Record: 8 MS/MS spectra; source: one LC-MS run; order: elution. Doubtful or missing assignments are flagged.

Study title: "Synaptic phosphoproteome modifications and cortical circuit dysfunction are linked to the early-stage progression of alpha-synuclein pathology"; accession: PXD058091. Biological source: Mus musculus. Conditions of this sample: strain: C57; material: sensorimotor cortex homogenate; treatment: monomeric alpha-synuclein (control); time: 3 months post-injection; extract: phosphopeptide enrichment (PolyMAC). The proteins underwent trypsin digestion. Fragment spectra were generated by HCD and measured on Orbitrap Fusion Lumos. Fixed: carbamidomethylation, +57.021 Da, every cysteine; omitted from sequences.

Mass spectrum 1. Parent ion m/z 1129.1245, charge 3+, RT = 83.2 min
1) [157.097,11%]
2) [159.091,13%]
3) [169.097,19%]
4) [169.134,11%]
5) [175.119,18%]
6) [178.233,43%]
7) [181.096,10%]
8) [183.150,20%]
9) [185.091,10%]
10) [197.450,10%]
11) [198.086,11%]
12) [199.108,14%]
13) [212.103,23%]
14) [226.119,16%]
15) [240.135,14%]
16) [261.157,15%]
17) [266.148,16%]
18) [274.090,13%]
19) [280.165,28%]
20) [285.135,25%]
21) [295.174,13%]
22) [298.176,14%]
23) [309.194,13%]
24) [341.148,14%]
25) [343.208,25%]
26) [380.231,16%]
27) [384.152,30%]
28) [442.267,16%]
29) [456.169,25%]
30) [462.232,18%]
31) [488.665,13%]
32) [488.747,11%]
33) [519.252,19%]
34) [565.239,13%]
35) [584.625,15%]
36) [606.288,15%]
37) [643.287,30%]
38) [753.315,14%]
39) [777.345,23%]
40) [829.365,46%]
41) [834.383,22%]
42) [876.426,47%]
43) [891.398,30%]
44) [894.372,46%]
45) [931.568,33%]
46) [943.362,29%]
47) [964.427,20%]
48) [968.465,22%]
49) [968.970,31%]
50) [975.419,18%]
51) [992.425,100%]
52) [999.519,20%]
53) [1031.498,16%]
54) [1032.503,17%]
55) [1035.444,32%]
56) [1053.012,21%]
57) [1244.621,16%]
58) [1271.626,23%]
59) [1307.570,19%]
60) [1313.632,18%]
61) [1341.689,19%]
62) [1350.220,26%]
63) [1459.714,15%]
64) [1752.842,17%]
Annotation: y3 (261.157), y6 (462.232), y7 (519.252), y8 (606.288), y11 (777.345), y12 (834.383), y13 (891.398), y15 (1035.444), b2 (285.135), b5 (643.287), b6 (829.365), b7 (992.425), y25-H2O^2 (943.362), immonium W (159.091)
Top hit: HFTEQWYPVT[+79.9663]LPTGSGGS[+79.9663]GGMGSGGGGGSGGGSGGK - long shot, 20%; HFTEQWYPVTLPTGS[+79.9663]GGS[+79.9663]GGMGSGGGGGSGGGSGGK - long shot, 20%; HFTEQWYPVT[+79.9663]LPTGS[+79.9663]GGSGGMGSGGGGGSGGGSGGK - long shot, 15%; HFTEQWYPVTLPT[+79.9663]GSGGS[+79.9663]GGMGSGGGGGSGGGSGGK - long shot, 15%
Same sequence; the site is what is uncertain.

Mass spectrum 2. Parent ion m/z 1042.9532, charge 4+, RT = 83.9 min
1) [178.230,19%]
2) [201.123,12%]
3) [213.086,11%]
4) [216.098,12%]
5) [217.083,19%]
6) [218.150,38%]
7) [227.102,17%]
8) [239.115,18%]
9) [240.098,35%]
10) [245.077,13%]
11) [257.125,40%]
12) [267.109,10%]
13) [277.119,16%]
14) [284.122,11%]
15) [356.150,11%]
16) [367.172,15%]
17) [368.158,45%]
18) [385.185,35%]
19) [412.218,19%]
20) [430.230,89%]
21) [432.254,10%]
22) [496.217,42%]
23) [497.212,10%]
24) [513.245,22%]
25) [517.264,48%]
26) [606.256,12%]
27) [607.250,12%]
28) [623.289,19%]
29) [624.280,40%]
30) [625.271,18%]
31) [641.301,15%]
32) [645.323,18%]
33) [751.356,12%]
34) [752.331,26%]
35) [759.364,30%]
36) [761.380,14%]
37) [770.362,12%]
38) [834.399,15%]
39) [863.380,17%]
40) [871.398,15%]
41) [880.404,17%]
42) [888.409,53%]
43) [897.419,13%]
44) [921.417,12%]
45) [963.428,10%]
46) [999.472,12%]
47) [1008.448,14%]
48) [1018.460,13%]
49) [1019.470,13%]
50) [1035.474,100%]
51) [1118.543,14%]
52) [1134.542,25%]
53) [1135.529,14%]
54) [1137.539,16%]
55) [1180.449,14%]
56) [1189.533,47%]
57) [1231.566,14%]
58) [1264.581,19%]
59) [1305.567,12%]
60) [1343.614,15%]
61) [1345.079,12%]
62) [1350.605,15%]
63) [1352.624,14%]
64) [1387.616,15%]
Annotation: y2 (218.150), y4 (430.230), y5 (517.264), y6 (645.323), y7 (759.364), y8 (888.409), y9 (1035.474), y10 (1134.542), b2 (257.125), b3 (385.185), b4 (513.245), b5 (641.301), b7 (897.419), y2-NH3 (201.123), y4-H2O (412.218), b2-H2O (239.115), b2-NH3 (240.098), b3-H2O (367.172), b3-NH3 (368.158), b4-NH3 (496.217), b5-H2O (623.289), b5-NH3 (624.280), b6-H2O (751.356), b6-NH3 (752.331), b8-NH3 (1008.448), b9-H2O (1135.529), p-H3PO4^4 (1018.460), PD internal (213.086), QS internal (216.098), SE internal (217.083), ED internal (245.077), FE internal (277.119), PDA internal (284.122)
Top hit: QQQQQQQQQQQEQQHS[+79.9663]SFEDELSEVFENQSPDAK - toss-up, 40%; QQQQQQQQQQQEQQHSS[+79.9663]FEDELSEVFENQSPDAK - toss-up, 40%; QQQQQQQQQQQEQQHSSFEDELS[+79.9663]EVFENQSPDAK - long shot, 5%
Same sequence; the site is what is uncertain.
Taxon: Mus musculus

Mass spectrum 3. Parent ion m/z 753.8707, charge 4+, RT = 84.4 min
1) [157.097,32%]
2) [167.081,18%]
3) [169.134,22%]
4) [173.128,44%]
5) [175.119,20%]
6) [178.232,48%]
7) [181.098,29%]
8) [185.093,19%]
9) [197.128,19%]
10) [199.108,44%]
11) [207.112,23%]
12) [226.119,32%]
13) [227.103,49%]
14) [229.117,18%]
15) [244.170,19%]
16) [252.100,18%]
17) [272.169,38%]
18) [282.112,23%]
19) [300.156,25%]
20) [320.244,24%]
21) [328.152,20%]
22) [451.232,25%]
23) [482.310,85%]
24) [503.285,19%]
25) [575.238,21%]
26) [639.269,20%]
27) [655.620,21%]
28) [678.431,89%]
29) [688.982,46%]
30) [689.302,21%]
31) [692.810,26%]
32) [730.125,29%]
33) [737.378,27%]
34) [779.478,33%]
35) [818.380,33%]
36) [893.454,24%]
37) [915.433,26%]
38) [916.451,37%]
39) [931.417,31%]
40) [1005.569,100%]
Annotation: y1 (175.119), y2 (272.169), y4 (482.310), y6 (678.431), y7 (779.478), y9 (1005.569), y9^2 (503.285), b3 (300.156), b13-H3PO4^2 (692.810), PET internal (328.152)
Top hit: DAIQKQAS[+79.9663]EDSNDLTPTLPETPVPLPR - toss-up, 40%; DAIQKQASEDS[+79.9663]NDLTPTLPETPVPLPR - long shot, 25%; DAIQKQASEDSNDLT[+79.9663]PTLPETPVPLPR - long shot, 20%
Same sequence; the site is what is uncertain.
Taxon: Mus musculus

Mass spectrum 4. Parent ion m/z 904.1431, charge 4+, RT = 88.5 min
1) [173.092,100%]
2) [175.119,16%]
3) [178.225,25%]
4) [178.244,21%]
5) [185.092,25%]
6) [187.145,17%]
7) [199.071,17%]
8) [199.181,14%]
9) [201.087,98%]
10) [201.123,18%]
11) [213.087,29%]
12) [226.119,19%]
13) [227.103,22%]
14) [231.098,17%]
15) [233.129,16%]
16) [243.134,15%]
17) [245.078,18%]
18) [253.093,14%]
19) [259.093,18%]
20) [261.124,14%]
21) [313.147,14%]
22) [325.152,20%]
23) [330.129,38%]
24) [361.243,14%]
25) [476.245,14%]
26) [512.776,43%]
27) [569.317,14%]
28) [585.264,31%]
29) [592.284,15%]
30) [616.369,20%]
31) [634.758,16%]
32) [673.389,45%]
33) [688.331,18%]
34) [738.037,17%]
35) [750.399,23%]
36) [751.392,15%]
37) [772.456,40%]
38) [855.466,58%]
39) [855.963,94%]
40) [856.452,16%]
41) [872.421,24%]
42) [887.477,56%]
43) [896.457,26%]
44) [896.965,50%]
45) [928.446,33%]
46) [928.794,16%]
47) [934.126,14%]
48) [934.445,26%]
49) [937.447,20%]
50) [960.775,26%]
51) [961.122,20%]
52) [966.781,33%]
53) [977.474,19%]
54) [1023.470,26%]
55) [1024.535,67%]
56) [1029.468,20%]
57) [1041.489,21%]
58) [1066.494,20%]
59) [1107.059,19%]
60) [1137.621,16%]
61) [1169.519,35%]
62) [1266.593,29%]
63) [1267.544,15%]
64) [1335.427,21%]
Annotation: y3 (361.243), y6 (616.369), y7 (673.389), y8 (772.456), y9 (887.477), y10 (1024.535), y10^2 (512.776), y11 (1137.621), y11^2 (569.317), y17^2 (896.457), y20^3 (738.037), b2 (201.087), b3 (330.129), a2 (173.092), y17^2 13C (896.965)
Top hit: AEETGMS[+79.9663]SEDDGLPRS[+79.9663]PPEMSLLHDVGPGTTIK - long shot, 30%; AEETGMSS[+79.9663]EDDGLPRS[+79.9663]PPEMSLLHDVGPGTTIK - long shot, 25%; AEETGMSSEDDGLPRS[+79.9663]PPEMS[+79.9663]LLHDVGPGTTIK - long shot, 10%; AEETGMS[+79.9663]S[+79.9663]EDDGLPRSPPEMSLLHDVGPGTTIK - long shot, 5%
Same sequence; the site is what is uncertain.

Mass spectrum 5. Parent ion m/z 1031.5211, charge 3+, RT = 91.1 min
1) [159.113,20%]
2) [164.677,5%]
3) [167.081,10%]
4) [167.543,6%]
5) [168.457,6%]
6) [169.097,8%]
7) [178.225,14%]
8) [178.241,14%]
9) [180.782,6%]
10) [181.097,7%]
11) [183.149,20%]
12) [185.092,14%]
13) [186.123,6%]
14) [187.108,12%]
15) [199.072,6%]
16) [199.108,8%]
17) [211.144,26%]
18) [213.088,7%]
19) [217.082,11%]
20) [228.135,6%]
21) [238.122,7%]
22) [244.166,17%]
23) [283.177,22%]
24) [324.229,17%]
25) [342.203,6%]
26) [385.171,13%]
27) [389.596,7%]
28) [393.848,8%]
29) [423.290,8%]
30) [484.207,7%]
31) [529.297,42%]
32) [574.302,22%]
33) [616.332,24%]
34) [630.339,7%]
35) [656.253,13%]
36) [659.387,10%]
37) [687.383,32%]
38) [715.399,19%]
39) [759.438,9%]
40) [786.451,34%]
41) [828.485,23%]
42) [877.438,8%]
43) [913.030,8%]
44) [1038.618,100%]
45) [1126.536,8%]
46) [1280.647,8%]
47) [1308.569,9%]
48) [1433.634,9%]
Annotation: y2 (244.166), y5 (529.297), y6 (616.332), y7 (715.399), y8 (828.485), y10 (1038.618), b2 (187.108), y24-NH3^2 (1280.647), b2-H2O (169.097), b4-H2O (385.171), a2 (159.113), SP-H2O internal (167.081), TP-H2O internal (181.097), LP-CO internal (183.149), SP internal (185.092), GK internal (186.123), SE-H2O internal (199.072), TP internal (199.108), LP internal (211.144), SE internal (217.082), IN internal (228.135), PGK internal (283.177), PII internal (324.229)
Top hit: SVSEINSDDELPGKGY[+79.9663]ALVPIIVSPSTPK - long shot, 30%; SVS[+79.9663]EINSDDELPGKGYALVPIIVSPSTPK - long shot, 25%; SVSEINS[+79.9663]DDELPGKGYALVPIIVSPSTPK - long shot, 20%; S[+79.9663]VSEINSDDELPGKGYALVPIIVSPSTPK - long shot, 10%
Same sequence; the site is what is uncertain.
Taxon: Mus musculus

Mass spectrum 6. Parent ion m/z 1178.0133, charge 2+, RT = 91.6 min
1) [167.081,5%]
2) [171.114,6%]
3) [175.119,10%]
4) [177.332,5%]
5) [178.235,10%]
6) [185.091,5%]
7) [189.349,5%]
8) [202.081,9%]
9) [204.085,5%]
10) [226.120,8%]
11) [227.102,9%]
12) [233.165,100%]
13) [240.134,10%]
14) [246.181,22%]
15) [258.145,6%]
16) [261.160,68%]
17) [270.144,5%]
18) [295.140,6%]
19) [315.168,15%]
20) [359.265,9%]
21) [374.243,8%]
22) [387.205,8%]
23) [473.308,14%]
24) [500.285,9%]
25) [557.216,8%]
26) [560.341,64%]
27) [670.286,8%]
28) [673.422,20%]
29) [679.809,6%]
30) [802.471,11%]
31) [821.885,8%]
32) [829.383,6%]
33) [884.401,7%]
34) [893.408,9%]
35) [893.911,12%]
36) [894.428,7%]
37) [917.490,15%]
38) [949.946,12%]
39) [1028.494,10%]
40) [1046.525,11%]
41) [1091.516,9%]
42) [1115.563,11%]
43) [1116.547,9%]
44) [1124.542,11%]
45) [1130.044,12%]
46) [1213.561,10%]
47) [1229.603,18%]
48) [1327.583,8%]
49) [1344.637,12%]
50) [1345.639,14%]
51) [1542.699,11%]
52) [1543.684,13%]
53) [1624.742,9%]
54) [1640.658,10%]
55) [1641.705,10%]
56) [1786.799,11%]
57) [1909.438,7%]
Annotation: y2 (246.181), y3 (359.265), y4 (473.308), y5 (560.341), y6 (673.422), y7 (802.471), y8 (917.490), y9 (1046.525), y11 (1327.583), b2 (261.160), b3 (374.243), y10-H3PO4 (1115.563), y11-H3PO4 (1229.603), y12-H3PO4 (1344.637), y14-H3PO4 (1640.658), b5-H2O (500.285), a2 (233.165), IG internal (171.114), SN internal (202.081), IGS-H2O internal (240.134), IGS internal (258.145), ISN internal (315.168), y12-H3PO4 13C (1345.639)
Top hit: FIIGSVS[+79.9663]EDNS[+79.9663]EDEISNLVK - likely, 70%; FIIGS[+79.9663]VSEDNS[+79.9663]EDEISNLVK - long shot, 25%
Same sequence; the site is what is uncertain.
Taxon: Mus musculus

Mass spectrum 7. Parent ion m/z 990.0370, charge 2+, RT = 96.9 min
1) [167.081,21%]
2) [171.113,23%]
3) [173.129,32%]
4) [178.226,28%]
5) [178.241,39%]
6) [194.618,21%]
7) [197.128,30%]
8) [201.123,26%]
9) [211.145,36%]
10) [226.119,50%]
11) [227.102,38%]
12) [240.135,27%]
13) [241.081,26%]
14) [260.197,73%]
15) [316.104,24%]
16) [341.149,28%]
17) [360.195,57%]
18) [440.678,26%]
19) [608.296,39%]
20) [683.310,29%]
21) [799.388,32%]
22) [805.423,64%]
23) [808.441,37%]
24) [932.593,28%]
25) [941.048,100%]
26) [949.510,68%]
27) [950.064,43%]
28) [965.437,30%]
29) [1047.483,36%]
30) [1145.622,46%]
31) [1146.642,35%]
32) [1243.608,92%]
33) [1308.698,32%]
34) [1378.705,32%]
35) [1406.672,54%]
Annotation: y2 (260.197), b9 (1047.483), b11 (1243.608), b12 (1406.672), b9-H3PO4 (949.510), b11-H3PO4 (1145.622), b12-H3PO4 (1308.698), a2 (197.128), p-H3PO4^2 (941.048)
Top hit: [-17.0265]-QILS[+79.9663]ADLRSPVYLTVLK - likely, 65%; [-17.0265]-QILSADLRS[+79.9663]PVYLTVLK - long shot, 20%
Same sequence; the site is what is uncertain.
Taxon: Mus musculus

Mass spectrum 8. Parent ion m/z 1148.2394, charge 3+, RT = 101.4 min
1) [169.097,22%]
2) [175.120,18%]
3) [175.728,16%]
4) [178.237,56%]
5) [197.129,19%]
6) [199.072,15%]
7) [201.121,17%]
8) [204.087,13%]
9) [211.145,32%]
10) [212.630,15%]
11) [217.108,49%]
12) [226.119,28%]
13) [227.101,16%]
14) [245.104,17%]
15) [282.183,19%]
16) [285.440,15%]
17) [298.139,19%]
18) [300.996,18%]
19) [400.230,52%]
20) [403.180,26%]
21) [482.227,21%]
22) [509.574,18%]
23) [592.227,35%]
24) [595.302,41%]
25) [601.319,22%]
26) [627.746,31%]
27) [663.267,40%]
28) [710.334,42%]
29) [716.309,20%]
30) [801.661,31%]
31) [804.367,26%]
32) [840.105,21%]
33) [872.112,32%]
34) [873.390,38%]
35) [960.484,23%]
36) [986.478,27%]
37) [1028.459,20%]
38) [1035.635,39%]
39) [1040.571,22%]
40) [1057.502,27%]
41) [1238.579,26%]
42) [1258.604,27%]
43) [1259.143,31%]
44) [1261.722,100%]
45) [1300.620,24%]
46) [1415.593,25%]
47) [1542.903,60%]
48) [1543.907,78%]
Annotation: y1 (175.120), y4 (400.230), y11 (1035.635), y13 (1261.722), y16 (1542.903), b2-NH3 (199.072), y16 13C (1543.907)
Top hit: TNS[+79.9663]ICDGAAAAAAAAAAASGFPLAPEPAALLAVPGAR - toss-up, 45%; T[+79.9663]NSICDGAAAAAAAAAAASGFPLAPEPAALLAVPGAR - long shot, 15%
Same sequence; the site is what is uncertain.